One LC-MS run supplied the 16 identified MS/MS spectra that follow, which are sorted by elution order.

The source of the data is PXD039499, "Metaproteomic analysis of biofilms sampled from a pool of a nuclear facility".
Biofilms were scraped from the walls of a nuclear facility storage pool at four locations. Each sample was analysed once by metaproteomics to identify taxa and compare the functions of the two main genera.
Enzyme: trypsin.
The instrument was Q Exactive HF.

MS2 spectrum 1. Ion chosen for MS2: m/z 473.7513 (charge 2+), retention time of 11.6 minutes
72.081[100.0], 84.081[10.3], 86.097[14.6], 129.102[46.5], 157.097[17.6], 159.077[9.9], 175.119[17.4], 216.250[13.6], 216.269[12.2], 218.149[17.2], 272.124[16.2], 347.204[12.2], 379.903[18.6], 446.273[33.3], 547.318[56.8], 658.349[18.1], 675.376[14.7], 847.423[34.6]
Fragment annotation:
  175.119 y1 +R
  347.204 y3 +TA
  446.273 y4 +V
  547.318 y5 +T
  675.376 y6 +Q
  847.423 y8 +GD
  157.097 b2 +VG
  272.124 b3 +D
  658.349 y6-NH3
  129.102 a2
  72.081 immonium V
Plausible peptides:
* VGDQTVTAR | firm, 99%

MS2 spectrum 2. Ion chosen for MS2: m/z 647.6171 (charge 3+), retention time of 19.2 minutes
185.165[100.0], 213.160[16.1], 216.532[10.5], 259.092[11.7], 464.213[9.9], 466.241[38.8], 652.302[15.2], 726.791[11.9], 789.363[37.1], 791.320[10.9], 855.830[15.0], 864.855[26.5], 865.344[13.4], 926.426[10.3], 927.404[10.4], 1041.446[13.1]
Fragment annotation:
  466.241 y4
  652.302 y6 +AD
  789.363 y7 +H
  926.426 y8 +H
  1041.446 y9 +D
  864.855 y15 2+
  213.160 b2 +LV
  726.791 y13-H2O 2+
  791.320 y14-H2O 2+
  855.830 y15-H2O 2+
  185.165 a2
  259.092 EE internal
Plausible peptides:
* LVEEENADDHHADSFGR | good, 90%

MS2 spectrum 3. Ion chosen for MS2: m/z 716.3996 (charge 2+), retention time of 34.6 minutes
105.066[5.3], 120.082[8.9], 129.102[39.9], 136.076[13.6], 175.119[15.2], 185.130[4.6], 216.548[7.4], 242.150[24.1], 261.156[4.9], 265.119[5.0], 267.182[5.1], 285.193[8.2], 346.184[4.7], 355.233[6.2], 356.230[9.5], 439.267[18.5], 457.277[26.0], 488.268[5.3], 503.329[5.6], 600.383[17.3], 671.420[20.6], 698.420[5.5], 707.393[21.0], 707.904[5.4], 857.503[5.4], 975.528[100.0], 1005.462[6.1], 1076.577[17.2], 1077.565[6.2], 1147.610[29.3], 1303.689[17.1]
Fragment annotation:
  175.119 y1 +R
  600.383 y6
  975.528 y9 +PYD
  488.268 y9 2+
  1076.577 y10 +T
  1147.610 y11 +A
  285.193 b3 +KGV
  356.230 b4 +A
  457.277 b5 +T
  267.182 b3-H2O
  439.267 b5-H2O
  707.393 parent-H2O 2+
  136.076 immonium Y
Plausible peptides:
* KGVATPYDVVVAGR | good, 90%

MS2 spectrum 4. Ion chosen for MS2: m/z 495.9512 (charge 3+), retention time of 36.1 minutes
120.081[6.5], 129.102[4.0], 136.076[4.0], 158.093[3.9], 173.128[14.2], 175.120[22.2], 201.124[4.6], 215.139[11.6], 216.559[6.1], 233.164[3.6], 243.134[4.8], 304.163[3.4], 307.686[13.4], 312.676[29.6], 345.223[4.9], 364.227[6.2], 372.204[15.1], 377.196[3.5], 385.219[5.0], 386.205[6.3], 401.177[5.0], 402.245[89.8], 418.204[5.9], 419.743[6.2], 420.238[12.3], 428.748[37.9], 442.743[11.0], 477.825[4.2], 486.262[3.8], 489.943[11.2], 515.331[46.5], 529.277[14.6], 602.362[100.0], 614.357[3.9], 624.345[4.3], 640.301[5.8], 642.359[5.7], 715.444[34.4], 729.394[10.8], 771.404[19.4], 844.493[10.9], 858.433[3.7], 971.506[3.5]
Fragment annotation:
  175.120 y1 +R
  345.223 y3 +GI
  402.245 y4 +G
  515.331 y5 +L
  602.362 y6 +S
  715.444 y7 +L
  844.493 y8 +E
  401.177 b3 +ERD
  529.277 b4 +K
  642.359 b5 +L
  771.404 b6 +E
  386.205 b6 2+
  442.743 b7 2+ +L
  971.506 b8 +S
  486.262 b8 2+
  158.093 y1-NH3
  385.219 y4-NH3
  624.345 b5-H2O
  312.676 b5-H2O 2+
  377.196 b6-H2O 2+
  489.943 parent-H2O 3+
  173.128 LS-CO internal
  201.124 LS internal
  215.139 LE-CO internal
  243.134 LE internal
Plausible peptides:
* ERDKLELSLGGIR | firm, 99%

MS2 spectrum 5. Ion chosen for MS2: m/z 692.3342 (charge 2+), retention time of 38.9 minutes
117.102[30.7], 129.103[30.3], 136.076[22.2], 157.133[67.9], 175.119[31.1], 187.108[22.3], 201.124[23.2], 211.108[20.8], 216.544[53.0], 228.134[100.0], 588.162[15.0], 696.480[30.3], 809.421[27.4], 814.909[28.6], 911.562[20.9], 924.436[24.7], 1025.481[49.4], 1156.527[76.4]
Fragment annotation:
  175.119 y1 +R
  809.421 y7
  924.436 y8 +D
  1025.481 y9 +T
  1156.527 y10 +M
  228.134 b2 +VQ
  211.108 b2-NH3
  201.124 TV internal
Plausible peptides:
* VQMTDGTVFETR | good, 90%

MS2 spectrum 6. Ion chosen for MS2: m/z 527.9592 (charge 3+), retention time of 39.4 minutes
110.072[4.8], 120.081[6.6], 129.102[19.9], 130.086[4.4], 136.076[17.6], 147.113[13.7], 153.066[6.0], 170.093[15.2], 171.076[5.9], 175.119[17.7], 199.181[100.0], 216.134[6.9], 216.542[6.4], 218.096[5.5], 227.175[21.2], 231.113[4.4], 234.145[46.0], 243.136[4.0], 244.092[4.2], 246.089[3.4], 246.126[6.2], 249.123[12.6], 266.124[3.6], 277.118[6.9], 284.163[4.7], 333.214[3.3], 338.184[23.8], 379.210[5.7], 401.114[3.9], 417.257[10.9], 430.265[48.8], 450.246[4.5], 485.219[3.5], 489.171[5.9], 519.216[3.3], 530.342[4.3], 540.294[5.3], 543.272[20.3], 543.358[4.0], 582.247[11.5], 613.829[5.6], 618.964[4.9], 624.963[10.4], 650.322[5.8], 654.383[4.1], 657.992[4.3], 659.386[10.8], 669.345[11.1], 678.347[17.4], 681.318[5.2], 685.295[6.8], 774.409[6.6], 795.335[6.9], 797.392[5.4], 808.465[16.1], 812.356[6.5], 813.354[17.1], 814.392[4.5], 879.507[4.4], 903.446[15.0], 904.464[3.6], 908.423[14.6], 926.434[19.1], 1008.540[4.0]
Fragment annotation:
  147.113 y1 +K
  234.145 y2 +S
  333.214 y3 +V
  430.265 y4 +P
  808.465 y7 +HQI
  879.507 y8 +A
  1008.540 y9 +E
  540.294 y10 2+ +A
  613.829 y11 2+ +F
  678.347 y12 2+ +E
  227.175 b2 +LI
  774.409 b7
  129.102 y1-H2O
  130.086 y1-NH3
  216.134 y2-H2O
  654.383 y6-NH3
  669.345 y12-H2O 2+
  199.181 a2
  249.123 EF-CO internal
  266.124 HQ internal
  277.118 EF internal
  379.210 HQI internal
  450.246 AHQI internal
  110.072 immonium H
  120.081 immonium F
Plausible peptides:
* LIEFAEAHQIPVSK | firm, 99%

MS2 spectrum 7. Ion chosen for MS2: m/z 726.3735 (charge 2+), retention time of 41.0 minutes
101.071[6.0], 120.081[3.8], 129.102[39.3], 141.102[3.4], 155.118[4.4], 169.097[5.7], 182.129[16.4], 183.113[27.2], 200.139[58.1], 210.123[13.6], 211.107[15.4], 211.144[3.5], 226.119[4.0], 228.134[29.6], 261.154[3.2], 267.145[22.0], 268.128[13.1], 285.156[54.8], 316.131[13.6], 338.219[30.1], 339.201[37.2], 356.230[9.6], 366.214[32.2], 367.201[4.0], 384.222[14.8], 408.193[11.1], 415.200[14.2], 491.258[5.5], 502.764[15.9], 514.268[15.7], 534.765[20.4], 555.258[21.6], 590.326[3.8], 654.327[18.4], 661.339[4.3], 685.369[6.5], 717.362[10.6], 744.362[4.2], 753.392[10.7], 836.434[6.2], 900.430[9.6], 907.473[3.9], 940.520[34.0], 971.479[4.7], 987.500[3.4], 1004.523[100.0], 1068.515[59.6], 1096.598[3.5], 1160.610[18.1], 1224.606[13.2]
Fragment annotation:
  261.154 y2 +NK
  408.193 y3 +M(ox)
  555.258 y4 +F
  654.327 y5 +V
  753.392 y6 +V
  900.430 y7 +M(ox)
  971.479 y8 +A
  1068.515 y9 +P
  534.765 y9 2+
  1224.606 y11 +GV
  228.134 b2 +QV
  285.156 b3 +G
  384.222 b4 +V
  129.102 y1-H2O
  491.258 y4-CH4SO
  590.326 y5-CH4SO
  836.434 y7-CH4SO
  907.473 y8-CH4SO
  1004.523 y9-CH4SO
  502.764 y9-CH4SO 2+
  1160.610 y11-CH4SO
  210.123 b2-H2O
  211.107 b2-NH3
  267.145 b3-H2O
  268.128 b3-NH3
  366.214 b4-H2O
  367.201 b4-NH3
  101.071 a1
  200.139 a2
  356.230 a4
  717.362 parent-H2O 2+
  141.102 PA-CO internal
  169.097 PA internal
  316.131 PAM(ox) internal
  415.200 VPAM(ox) internal
  514.268 PAM(ox)VV internal
  661.339 PAM(ox)VVF internal
  120.081 immonium F
Plausible peptides:
* QVGVPAM(ox)VVFM(ox)NK | firm, 99%

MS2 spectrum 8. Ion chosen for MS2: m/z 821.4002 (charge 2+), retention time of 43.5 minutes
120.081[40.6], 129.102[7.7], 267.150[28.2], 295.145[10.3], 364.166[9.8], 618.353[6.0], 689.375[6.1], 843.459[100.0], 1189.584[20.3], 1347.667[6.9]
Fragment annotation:
  618.353 y5
  689.375 y6 +A
  843.459 y8 +PG
  1189.584 y11 +SC(cam)V
  1347.667 y13 +SA
  295.145 b2 +FF
  129.102 y1-H2O
  364.166 b3-H2O
  267.150 a2
  120.081 immonium F
Plausible peptides:
* FFSASC(cam)VPGATIEQK | good, 90%

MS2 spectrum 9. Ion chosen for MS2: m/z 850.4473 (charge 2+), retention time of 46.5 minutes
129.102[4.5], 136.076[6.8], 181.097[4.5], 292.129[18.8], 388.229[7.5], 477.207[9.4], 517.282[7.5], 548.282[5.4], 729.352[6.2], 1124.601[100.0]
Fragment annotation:
  388.229 y4
  1124.601 y11
  292.129 b2 +YQ
  477.207 b4 +NA
  136.076 immonium Y
Plausible peptides:
* YQNAVPSLNPIDAAAR | good, 90%

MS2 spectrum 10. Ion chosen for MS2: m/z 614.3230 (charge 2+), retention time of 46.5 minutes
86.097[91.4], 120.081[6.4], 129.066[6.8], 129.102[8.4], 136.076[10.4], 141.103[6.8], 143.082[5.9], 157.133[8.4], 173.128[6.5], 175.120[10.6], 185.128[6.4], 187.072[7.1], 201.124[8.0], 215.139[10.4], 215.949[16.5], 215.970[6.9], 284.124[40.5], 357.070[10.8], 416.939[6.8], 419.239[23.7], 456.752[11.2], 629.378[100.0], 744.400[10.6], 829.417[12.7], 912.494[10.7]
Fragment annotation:
  175.120 y1 +R
  419.239 y3 +PF
  629.378 y5 +PI
  744.400 y6 +D
  912.494 y8 +PA
  456.752 y8 2+
  201.124 b2 +LS
  173.128 a2
  187.072 AD internal
  284.124 DPA internal
  86.097 immonium L/I
  120.081 immonium F
Plausible peptides:
* LSDPADPIPFR | firm, 99%

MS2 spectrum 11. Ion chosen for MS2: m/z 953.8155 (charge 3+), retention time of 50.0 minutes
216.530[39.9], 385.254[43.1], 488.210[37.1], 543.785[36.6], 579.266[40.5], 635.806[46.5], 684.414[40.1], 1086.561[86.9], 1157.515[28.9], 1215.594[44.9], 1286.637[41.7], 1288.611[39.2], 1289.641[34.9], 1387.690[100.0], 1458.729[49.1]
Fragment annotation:
  385.254 y3 +PIR
  684.414 y6 +NGK
  1086.561 y9 +TWD
  543.785 y9 2+
  1215.594 y10 +E
  1286.637 y11 +A
  1387.690 y12 +T
  1458.729 y13 +A
  488.210 b8 2+
  1288.611 b11 +LSL
  1157.515 b10-H2O
  579.266 b10-H2O 2+
  635.806 b11-H2O 2+
Plausible peptides:
* IADRM(ox)EENLSLLATAETWDNGKPIR | good, 90%

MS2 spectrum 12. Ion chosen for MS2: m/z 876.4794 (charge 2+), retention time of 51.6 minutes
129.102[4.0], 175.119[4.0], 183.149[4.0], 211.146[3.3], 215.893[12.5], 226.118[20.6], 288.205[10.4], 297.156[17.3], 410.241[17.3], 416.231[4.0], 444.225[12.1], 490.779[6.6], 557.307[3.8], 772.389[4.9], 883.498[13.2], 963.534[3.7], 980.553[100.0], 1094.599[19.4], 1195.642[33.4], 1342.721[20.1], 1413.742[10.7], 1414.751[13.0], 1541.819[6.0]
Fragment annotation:
  175.119 y1 +R
  288.205 y2 +I
  883.498 y8
  980.553 y9 +P
  490.779 y9 2+
  1094.599 y10 +N
  1195.642 y11 +T
  1342.721 y12 +F
  1413.742 y13 +A
  1541.819 y14 +Q
  211.146 b2 +LP
  410.241 b4 +QA
  557.307 b5 +F
  772.389 b7 +TN
  963.534 y9-NH3
  183.149 a2
  226.118 PQ internal
  297.156 PQA internal
  444.225 PQAF internal
  1414.751 y13 M+1
Plausible peptides:
* LPQAFTNPPNAALEIR | firm, 99%

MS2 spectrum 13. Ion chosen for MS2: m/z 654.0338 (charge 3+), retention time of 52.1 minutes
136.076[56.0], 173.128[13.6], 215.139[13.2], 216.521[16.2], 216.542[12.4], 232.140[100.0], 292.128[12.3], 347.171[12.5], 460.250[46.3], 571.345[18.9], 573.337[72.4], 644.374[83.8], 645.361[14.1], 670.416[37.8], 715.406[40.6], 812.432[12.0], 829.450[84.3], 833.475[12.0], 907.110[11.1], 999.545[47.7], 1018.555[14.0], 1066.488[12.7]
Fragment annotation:
  232.140 y2 +GR
  347.171 y3 +D
  460.250 y4 +L
  573.337 y5 +L
  644.374 y6 +A
  715.406 y7 +A
  829.450 y8 +N
  999.545 y10 +GL
  571.345 b5
  670.416 b6 +V
  833.475 b7 +Y
  1018.555 b9 +QG
  812.432 y8-NH3
  292.128 YQ internal
  136.076 immonium Y
Plausible peptides:
* TKELVVYQGLNAALLDGR | firm, 99%

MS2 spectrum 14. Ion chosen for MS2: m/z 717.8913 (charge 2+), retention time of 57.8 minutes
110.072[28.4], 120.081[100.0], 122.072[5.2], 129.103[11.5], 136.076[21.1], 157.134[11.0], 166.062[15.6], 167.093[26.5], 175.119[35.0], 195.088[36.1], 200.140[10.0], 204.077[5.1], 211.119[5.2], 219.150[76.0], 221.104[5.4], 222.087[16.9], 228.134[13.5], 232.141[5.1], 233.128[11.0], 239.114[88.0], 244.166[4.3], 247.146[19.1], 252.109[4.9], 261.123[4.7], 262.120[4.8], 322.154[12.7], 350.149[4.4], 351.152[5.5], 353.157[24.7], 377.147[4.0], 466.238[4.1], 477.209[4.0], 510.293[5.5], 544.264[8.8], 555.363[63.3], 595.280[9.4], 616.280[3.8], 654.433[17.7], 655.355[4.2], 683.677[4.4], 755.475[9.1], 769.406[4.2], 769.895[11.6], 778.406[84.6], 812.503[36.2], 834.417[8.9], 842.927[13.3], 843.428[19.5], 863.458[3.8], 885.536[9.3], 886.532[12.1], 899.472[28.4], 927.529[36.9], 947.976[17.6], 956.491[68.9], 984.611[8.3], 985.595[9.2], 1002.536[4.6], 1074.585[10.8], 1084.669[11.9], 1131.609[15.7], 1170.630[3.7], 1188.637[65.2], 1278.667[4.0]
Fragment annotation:
  175.119 y1 +R
  232.141 y2 +G
  555.363 y5 +PLL
  654.433 y6 +V
  755.475 y7 +T
  812.503 y8 +G
  927.529 y9 +D
  1074.585 y10 +F
  1131.609 y11 +G
  1188.637 y12 +G
  247.146 b2 +FV
  1170.630 y12-H2O
  219.150 a2
  262.120 GGF internal
  377.147 GGFD internal
  120.081 immonium F
Plausible peptides:
* FVGGFDGTVPLLGR | firm, 99%

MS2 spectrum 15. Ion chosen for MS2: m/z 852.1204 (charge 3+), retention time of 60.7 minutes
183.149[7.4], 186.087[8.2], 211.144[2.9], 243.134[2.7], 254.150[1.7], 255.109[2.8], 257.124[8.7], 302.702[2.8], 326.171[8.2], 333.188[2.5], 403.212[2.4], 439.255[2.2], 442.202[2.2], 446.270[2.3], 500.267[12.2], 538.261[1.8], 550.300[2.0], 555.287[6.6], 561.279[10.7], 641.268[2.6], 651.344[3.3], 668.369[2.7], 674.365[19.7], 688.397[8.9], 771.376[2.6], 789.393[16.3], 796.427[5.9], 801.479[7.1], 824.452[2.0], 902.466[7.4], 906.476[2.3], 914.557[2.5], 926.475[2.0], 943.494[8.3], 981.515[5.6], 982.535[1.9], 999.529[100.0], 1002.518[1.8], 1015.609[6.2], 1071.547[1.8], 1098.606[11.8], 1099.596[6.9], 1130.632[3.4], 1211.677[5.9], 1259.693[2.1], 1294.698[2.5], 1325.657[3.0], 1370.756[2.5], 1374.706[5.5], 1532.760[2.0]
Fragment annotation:
  403.212 y3 +PMR
  561.279 y5 +GT
  674.365 y6 +L
  789.393 y7 +D
  902.466 y8 +L
  999.529 y9 +P
  500.267 y9 2+
  1098.606 y10 +V
  1211.677 y11 +L
  186.087 b2 +NA
  257.124 b3 +A
  442.202 b5 +GQ
  555.287 b6 +L
  668.369 b7 +L
  796.427 b8 +Q
  943.494 b9 +F
  1071.547 b11 +GA
  771.376 y7-H2O
  981.515 y9-H2O
  1294.698 y12-H2O
  538.261 b6-NH3
  651.344 b7-NH3
  926.475 b9-NH3
  1325.657 b14-H2O
  183.149 PL-CO internal
  211.144 PL internal
  326.171 PLD internal
  439.255 PLDL internal
Plausible peptides:
* NAAGQLLQFGANGTLVPLDLGTPMR | firm, 99%

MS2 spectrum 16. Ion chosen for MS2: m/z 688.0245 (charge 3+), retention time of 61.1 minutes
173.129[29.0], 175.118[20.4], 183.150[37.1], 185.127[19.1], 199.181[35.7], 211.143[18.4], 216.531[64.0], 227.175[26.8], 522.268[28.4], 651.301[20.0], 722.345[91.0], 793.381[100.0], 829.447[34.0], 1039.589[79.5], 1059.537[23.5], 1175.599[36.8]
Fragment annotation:
  175.118 y1 +R
  522.268 y4 +AFE
  651.301 y5 +E
  722.345 y6 +A
  793.381 y7 +A
  227.175 b2 +IL
  1059.537 b10
  199.181 a2
  183.150 PL-CO internal
  185.127 LA internal
  211.143 PL internal
Plausible peptides:
* ILFELDGVDGPLAAEAFER | good, 90%